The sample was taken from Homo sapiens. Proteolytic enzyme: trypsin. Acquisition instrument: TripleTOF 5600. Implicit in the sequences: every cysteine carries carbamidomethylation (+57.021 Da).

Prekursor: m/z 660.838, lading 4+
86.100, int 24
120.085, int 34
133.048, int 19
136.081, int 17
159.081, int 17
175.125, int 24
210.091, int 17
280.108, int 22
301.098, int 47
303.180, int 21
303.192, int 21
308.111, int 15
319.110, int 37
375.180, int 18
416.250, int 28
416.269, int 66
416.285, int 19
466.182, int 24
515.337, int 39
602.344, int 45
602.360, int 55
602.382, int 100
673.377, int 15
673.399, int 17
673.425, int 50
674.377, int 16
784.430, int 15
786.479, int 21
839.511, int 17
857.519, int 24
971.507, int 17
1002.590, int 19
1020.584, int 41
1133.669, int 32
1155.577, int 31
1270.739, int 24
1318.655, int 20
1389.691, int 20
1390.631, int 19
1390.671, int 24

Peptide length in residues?
Peptide length = 23 residues.

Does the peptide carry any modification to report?
No modification to report.

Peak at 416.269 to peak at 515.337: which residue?
The gap equals 99.068 and corresponds to valine (V), which has a residue mass of 99.068.

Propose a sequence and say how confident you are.
ASCFPSSFSNVWHLYALASVLQR (confidence 99%)

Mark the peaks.
b3-H2O = 301.098, y2 = 303.180, internal CF = 308.111, b3 = 319.110, y3 = 416.269, b4 = 466.182, y4 = 515.337, y5 = 602.360, y6 = 673.399, y7 = 786.479, y8-H2O = 839.511, y8 = 857.519, y9-H2O = 1002.590, y9 = 1020.584, y10 = 1133.669, y11 = 1270.739

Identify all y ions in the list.
y2, y3, y4, y5, y6, y7, y8, y9, y10 and y11.